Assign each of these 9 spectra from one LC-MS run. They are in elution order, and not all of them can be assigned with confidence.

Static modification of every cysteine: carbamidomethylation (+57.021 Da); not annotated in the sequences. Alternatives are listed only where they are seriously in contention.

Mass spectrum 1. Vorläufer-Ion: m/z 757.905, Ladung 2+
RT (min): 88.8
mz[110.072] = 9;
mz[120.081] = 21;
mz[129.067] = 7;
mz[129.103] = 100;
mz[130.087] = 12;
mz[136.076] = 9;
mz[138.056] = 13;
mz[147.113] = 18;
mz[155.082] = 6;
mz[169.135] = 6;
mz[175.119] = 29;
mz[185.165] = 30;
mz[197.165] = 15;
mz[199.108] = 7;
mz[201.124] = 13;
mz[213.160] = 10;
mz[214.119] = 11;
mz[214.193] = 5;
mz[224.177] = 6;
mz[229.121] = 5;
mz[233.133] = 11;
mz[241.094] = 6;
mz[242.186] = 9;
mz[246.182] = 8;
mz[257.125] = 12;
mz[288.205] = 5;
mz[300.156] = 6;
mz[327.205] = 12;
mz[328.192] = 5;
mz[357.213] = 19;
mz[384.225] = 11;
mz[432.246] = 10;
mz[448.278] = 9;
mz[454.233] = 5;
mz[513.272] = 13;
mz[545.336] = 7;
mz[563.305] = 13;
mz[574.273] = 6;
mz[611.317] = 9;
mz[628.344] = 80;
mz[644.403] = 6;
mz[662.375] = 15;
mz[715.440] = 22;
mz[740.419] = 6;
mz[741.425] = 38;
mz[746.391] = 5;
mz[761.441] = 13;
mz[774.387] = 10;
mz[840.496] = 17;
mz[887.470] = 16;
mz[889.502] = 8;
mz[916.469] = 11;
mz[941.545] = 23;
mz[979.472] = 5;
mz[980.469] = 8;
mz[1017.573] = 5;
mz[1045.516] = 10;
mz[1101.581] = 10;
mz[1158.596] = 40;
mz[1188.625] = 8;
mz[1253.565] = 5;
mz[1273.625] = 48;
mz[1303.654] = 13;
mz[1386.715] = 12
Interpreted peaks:
y1	175.119
y5	628.344
y6	741.425
y7	840.496
y8	941.545
y9	1101.581
y10	1158.596
y11	1273.625
y12	1386.715
b2	242.186
b3	357.213
b5	574.273
b7	774.387
b8	887.470
y4-H2O	513.272
y5-NH3	611.317
b2-H2O	224.177
a2	214.193
a7	746.391
int(VI-CO)	185.165
int(TV)	201.124
int(VI)	213.160
int(ID)	229.121
int(PLNE)	454.233
Peptide candidates:
  KIDGCTVIPLNER (0.99)
Bond coverage: 9 of 12
Protein's organism: Homo sapiens

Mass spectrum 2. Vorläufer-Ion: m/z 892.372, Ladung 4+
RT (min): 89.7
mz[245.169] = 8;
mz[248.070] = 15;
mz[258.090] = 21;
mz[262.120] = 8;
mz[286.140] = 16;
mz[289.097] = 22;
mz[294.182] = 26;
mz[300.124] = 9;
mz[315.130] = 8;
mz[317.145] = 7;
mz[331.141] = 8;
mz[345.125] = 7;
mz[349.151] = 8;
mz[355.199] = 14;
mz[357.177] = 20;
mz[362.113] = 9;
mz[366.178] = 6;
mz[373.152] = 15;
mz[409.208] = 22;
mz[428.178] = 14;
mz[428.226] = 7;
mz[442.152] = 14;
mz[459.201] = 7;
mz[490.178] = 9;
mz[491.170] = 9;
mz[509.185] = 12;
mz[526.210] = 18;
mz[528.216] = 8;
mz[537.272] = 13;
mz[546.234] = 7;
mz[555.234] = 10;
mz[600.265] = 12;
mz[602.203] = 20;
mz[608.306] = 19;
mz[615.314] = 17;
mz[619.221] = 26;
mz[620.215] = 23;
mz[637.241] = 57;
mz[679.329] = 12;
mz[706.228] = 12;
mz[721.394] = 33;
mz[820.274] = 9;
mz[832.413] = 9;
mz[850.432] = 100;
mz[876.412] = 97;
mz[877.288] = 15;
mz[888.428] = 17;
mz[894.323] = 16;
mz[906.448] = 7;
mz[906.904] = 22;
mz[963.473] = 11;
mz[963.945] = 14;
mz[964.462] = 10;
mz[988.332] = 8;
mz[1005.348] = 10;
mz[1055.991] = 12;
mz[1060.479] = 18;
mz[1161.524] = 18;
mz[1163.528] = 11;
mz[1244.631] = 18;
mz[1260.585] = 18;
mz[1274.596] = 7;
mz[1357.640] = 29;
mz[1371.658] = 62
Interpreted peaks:
y5	615.314
y7	888.428
y9	1060.479
y10	1161.524
y11	1274.596
y12	1371.658
y16++	906.904
y19++	1055.991
b3	262.120
b4	349.151
b5	509.185
b6	637.241
b8	894.323
y3-H2O	355.199
b4-H2O	331.141
b5-H2O	491.170
b6-H2O	619.221
b6-NH3	620.215
b8-NH3	877.288
int(PCS)	345.125
int(SCN)	362.113
int(GSCH)	442.152
int(PCSCNS)	706.228
Peptide candidates:
  FGGSCQPCSCNSNGQLGSCHPLTGDCINQEPK (0.90)
Bond coverage: 13 of 31
Protein's organism: Homo sapiens

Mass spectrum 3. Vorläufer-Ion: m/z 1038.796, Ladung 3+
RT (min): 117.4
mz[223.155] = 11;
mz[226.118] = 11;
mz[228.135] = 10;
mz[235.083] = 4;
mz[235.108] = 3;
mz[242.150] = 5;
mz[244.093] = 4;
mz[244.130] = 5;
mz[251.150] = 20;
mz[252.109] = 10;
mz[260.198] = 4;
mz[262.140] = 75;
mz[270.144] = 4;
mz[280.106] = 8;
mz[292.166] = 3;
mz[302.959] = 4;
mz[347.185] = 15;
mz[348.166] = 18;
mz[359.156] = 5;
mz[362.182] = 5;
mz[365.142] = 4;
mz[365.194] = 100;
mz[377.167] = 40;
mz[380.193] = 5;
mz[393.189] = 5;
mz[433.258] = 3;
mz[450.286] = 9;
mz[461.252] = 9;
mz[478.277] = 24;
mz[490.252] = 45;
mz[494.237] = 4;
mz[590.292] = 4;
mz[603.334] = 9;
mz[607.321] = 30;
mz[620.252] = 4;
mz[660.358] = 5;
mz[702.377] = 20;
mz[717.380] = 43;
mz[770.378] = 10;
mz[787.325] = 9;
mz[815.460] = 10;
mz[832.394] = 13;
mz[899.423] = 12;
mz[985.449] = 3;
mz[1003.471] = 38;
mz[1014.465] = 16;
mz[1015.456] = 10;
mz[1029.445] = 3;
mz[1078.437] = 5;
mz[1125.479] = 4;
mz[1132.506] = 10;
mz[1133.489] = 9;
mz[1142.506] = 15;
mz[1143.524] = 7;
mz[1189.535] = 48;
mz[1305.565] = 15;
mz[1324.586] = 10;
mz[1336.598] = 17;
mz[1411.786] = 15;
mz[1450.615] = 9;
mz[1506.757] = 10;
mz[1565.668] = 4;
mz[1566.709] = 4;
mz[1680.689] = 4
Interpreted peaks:
y2	262.140
y3	377.167
y4	490.252
y5	603.334
y6	660.358
y7	717.380
y8	832.394
y10	1003.471
y11	1132.506
y12	1189.535
y13	1336.598
y15	1565.668
y16	1680.689
b2	228.135
b3	365.194
b4	478.277
b5	607.321
b6	770.378
b7	899.423
b8	1014.465
b9	1142.506
b10	1305.565
y2-H2O	244.130
y3-H2O	359.156
y10-H2O	985.449
b3-H2O	347.185
b3-NH3	348.166
b4-NH3	461.252
b5-NH3	590.292
b9-NH3	1125.479
a4	450.286
int(HL-CO)	223.155
int(DQ)	244.093
int(HL)	251.150
int(NH)	252.109
int(YK)	292.166
int(HLE-H2O)	362.182
int(HLE)	380.193
int(NHLE)	494.237
Peptide candidates:
  INHLEYEDQYKDDNFGEGNDGGILDDK picked at isotope +1 (0.90)
Bond coverage: 22 of 26
Protein's organism: Homo sapiens

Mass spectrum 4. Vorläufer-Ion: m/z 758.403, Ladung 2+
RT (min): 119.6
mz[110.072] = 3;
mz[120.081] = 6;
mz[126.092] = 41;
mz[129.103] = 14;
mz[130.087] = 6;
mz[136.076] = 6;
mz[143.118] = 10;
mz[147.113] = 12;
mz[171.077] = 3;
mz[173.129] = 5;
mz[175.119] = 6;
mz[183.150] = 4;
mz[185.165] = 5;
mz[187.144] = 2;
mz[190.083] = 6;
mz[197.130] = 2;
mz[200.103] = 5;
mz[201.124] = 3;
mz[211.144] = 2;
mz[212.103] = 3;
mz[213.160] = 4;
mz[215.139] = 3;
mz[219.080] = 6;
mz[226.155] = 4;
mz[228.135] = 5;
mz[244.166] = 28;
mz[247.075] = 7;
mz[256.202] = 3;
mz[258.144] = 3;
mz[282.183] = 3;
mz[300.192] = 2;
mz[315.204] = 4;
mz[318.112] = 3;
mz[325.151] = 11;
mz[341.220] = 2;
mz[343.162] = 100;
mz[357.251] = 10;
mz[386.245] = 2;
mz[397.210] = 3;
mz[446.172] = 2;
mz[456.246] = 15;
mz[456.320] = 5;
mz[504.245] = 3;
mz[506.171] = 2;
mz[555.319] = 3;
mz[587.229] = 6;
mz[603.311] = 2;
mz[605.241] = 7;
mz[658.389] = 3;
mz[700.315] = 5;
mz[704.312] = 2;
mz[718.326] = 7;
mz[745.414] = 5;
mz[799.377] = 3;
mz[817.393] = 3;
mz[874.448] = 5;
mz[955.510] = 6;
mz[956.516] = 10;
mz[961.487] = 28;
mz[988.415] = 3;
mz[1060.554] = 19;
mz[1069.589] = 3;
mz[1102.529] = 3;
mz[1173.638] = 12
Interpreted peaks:
y1	147.113
y2	244.166
y3	357.251
y4	456.320
y7	745.414
y8	874.448
y9	961.487
y10	1060.554
y11	1173.638
b3	343.162
b4	456.246
b5	555.319
y1-H2O	129.103
y1-NH3	130.087
y2-H2O	226.155
b3-H2O	325.151
int(LP-CO)	183.150
int(LV-CO)	185.165
int(LP)	211.144
int(LV)	213.160
int(LVS-H2O)	282.183
int(LVS)	300.192
Peptide candidates:
  [Acetyl]-DGKLVSESSDVLPK (0.98)
Bond coverage: 9 of 13
Protein's organism: Homo sapiens

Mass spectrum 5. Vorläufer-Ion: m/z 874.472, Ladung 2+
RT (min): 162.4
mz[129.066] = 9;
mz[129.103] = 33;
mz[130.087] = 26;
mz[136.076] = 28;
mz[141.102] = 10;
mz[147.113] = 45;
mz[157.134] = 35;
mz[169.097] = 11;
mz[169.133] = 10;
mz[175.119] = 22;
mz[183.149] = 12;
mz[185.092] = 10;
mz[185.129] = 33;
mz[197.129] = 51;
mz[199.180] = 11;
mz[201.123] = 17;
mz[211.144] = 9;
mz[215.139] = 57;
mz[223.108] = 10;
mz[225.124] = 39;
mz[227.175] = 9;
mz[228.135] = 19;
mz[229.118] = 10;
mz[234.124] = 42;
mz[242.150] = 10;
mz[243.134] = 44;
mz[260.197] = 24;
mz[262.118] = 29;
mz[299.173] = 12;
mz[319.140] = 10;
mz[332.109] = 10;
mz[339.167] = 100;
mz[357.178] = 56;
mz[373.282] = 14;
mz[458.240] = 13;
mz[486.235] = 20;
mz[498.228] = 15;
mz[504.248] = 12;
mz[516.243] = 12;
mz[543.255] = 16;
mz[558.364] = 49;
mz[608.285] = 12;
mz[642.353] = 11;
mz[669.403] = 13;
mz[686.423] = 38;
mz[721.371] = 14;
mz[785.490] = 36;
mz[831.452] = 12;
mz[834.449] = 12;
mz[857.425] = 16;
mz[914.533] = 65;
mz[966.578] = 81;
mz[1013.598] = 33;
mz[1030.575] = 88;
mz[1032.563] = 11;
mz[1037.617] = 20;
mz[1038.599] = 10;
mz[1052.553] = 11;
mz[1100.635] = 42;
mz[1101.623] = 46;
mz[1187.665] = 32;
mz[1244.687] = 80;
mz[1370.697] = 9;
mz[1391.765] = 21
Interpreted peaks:
y1	147.113
y2	260.197
y3	373.282
y5	558.364
y6	686.423
y7	785.490
y8	914.533
y9	1013.598
y10	1100.635
y11	1187.665
y12	1244.687
y13	1391.765
b2	243.134
b3	357.178
b4	504.248
y1-H2O	129.103
y1-NH3	130.087
b2-H2O	225.124
b3-H2O	339.167
b4-H2O	486.235
b5-H2O	543.255
a2	215.139
int(LI-CO)	199.180
int(VE-CO)	201.123
int(LI)	227.175
int(LN)	228.135
int(VE)	229.118
int(NF-CO)	234.124
int(QL)	242.150
int(NF)	262.118
int(GQL)	299.173
int(NFG)	319.140
Peptide candidates:
  ELNFGSSVEVQGQLIK (0.99)
Bond coverage: 13 of 15
Protein's organism: Homo sapiens

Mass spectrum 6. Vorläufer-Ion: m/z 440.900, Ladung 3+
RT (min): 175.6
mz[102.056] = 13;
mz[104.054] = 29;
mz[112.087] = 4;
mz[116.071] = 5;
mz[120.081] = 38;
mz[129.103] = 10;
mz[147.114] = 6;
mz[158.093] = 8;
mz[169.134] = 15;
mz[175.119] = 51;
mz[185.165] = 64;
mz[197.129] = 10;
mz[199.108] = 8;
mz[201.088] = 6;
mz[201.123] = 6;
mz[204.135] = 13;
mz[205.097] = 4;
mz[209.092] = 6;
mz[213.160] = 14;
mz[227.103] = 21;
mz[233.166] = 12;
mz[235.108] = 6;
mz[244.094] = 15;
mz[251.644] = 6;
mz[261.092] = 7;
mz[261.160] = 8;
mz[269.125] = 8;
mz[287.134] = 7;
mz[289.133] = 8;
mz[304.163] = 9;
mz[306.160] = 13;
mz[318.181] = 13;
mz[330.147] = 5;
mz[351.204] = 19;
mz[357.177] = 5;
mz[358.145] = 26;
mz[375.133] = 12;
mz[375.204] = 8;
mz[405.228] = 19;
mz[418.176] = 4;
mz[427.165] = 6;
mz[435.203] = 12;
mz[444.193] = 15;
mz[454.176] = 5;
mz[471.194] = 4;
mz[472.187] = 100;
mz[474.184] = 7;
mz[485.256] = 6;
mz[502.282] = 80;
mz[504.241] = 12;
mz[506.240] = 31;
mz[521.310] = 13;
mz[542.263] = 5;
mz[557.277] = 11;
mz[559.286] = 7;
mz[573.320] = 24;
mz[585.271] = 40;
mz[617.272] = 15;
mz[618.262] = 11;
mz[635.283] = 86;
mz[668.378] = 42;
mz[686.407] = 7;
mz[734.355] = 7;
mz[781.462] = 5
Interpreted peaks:
y1	175.119
y2	306.160
y3	405.228
y4	502.282
y4++	251.644
y5	573.320
y6	686.407
b2	261.160
b3	375.204
b4	504.241
b5	635.283
y1-NH3	158.093
y2-NH3	289.133
y4-NH3	485.256
b5-H2O	617.272
b5-NH3	618.262
a2	233.166
int(PV-CO)	169.134
int(PV)	197.129
int(NE)	244.094
int(EM)	261.092
int(LNE)	357.177
int(NEM)	375.133
Imm-E	102.056
Imm-M	104.054
Imm-R-NH3	112.087
Imm-F	120.081
Peptide candidates:
  FLNEMIAPVMR (0.99)
Bond coverage: 9 of 10
Protein's organism: Homo sapiens

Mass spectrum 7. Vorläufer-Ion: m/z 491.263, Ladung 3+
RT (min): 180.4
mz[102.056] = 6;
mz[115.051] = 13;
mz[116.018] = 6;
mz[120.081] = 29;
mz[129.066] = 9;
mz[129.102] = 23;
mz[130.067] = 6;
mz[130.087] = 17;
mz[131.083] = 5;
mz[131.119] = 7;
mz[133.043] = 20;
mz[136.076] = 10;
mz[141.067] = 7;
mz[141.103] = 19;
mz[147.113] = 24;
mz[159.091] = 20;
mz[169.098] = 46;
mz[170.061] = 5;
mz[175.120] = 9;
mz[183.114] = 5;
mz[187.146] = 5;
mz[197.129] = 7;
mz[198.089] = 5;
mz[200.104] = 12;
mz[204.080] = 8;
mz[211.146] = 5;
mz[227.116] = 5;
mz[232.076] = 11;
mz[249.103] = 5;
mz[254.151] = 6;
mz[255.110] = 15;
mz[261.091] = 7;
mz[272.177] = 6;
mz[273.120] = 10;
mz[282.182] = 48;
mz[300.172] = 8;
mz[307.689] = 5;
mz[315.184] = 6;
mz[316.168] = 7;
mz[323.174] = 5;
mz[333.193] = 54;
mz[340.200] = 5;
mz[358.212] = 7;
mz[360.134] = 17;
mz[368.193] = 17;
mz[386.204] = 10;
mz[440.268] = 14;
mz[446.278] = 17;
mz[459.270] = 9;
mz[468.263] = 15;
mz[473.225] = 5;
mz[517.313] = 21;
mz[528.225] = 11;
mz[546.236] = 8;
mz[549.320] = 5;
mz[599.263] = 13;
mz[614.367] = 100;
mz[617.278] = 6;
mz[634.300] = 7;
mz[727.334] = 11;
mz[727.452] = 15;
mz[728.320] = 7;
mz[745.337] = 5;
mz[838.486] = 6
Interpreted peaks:
y1	147.113
y2	333.193
y3	446.278
y4	517.313
y5	614.367
y5++	307.689
y6	727.452
b2	115.051
b4	273.120
b5	386.204
b6	546.236
b7	617.278
b8	745.337
y1-H2O	129.102
y1-NH3	130.087
y2-H2O	315.184
y2-NH3	316.168
y7-NH3	838.486
b4-H2O	255.110
b5-H2O	368.193
b6-H2O	528.225
b7-H2O	599.263
a5	358.212
int(PA-CO)	141.103
int(PA)	169.098
int(AQ)	200.104
int(CA-CO)	204.080
int(LP)	211.146
int(CA)	232.076
int(LW-CO)	272.177
int(LPA)	282.182
int(LW)	300.172
int(CAQ)	360.134
int(PALW)	468.263
Imm-C(cam)	133.043
Imm-W	159.091
Peptide candidates:
  GGGTLCAQLPALWK (0.99)
Bond coverage: 11 of 13
Protein's organism: Homo sapiens

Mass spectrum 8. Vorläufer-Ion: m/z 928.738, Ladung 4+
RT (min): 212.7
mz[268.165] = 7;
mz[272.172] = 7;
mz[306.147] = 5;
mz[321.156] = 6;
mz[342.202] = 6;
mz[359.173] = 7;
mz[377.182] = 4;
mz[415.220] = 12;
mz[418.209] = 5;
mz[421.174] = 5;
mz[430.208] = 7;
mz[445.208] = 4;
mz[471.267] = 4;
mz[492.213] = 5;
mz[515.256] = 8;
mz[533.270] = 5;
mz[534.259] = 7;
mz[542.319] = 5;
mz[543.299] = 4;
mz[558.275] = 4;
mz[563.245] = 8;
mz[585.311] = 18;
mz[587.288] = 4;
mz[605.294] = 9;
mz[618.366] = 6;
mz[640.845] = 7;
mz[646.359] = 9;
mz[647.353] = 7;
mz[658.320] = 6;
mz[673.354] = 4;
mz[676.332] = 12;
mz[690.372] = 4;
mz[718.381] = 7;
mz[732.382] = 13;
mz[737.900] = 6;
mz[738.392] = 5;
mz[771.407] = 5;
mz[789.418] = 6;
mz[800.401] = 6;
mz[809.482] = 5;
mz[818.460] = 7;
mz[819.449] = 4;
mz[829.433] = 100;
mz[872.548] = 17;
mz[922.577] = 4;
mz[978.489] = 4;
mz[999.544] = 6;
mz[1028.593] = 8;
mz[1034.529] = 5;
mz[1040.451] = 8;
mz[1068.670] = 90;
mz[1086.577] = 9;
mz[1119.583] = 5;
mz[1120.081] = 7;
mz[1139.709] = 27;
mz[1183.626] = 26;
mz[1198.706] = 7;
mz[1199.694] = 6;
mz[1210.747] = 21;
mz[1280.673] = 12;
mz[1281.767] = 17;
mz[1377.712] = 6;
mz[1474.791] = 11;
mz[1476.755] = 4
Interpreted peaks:
y2	272.172
y4	471.267
y5	585.311
y6	732.382
y7	829.433
y7++	415.220
y9	999.544
y10	1086.577
y11	1183.626
y12	1280.673
y12++	640.845
y13	1377.712
y14	1474.791
y14++	737.900
b3	268.165
b8	809.482
b11	1198.706
b20++	1119.583
int(PFN)	359.173
int(PFNA)	430.208
b20++ 13C	1120.081
Peptide candidates:
  AVPIPPHPIYIPPSMM[Oxidation]EHTLPPPPSGLPFNAQPR (0.45)
  AVPIPPHPIYIPPSM[Oxidation]MEHTLPPPPSGLPFNAQPR (0.45)
These differ only in where the modification sits.
Protein's organism: Homo sapiens

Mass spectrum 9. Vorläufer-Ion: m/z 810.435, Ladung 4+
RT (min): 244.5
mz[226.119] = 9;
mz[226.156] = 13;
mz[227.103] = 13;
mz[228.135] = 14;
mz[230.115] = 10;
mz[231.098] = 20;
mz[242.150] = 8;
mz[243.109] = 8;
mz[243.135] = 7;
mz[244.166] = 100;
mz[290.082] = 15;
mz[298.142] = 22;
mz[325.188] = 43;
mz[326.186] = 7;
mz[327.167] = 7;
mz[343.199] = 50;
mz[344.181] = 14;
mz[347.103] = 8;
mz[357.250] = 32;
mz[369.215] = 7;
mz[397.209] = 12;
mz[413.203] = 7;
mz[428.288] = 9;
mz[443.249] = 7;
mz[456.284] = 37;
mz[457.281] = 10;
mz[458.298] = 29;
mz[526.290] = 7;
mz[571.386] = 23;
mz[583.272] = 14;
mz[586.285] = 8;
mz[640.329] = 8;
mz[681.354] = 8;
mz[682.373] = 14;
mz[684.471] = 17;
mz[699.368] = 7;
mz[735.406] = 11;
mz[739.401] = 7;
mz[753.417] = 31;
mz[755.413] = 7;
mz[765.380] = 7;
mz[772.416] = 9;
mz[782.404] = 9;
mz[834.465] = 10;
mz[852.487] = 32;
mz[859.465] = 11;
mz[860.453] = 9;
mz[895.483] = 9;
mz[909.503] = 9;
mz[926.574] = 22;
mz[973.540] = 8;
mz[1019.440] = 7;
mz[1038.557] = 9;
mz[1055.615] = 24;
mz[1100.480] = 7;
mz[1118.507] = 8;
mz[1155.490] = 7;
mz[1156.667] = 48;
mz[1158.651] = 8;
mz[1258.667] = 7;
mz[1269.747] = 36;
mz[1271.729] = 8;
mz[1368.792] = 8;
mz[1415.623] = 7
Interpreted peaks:
y2	244.166
y3	357.250
y4	458.298
y5	571.386
y6	684.471
y8	926.574
y9	1055.615
y10	1156.667
y11	1269.747
b3	343.199
b4	456.284
b6	682.373
b7	753.417
b8	852.487
b9	909.503
b10	1038.557
y2-H2O	226.156
b3-H2O	325.188
b7-H2O	735.406
b8-H2O	834.465
a4	428.288
int(PE)	227.103
int(AVG)	228.135
int(TQ)	230.115
int(TE)	231.098
int(QL)	242.150
int(NQ)	243.109
int(EL)	243.135
int(EC)	290.082
int(PEA)	298.142
int(LTE)	344.181
int(GEC)	347.103
int(PEAV)	397.209
int(TELV)	443.249
int(PEAVGE)	583.272
Peptide candidates:
  LTQLPEAVGECESLTELVLTENQLLTLPK (0.99)
Bond coverage: 16 of 28
Protein's organism: Homo sapiens

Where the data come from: The biological source of the sample is Homo sapiens. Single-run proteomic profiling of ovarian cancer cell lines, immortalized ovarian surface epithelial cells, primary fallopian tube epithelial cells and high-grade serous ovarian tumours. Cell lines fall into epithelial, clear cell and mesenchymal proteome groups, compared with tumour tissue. Sample conditions: material: cell line; strain: CAOV3. Protease used: trypsin. The fragmentation method was HCD.